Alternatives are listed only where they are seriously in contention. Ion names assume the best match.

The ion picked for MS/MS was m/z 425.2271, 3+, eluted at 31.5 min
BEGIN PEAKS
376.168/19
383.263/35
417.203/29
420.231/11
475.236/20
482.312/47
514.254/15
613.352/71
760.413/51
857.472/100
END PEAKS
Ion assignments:
y4 482.312
y5 +M 613.352
y6 +F 760.413
y7 +P 857.472
b4 417.203
b5 +P 514.254
Call: TSEVPFMVVHK - 0.90
PTMs: none | Precursor error: +4.6 ppm | Cleavages seen: 4 of 10 | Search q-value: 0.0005 | Precursor neutral mass: 1272.659 Da | Peptide ends: one end was not made by the enzyme

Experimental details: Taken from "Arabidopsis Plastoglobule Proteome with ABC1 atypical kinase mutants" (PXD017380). The biological source of the sample is Arabidopsis thaliana. Protease: trypsin. Instrument for these spectra: Q Exactive.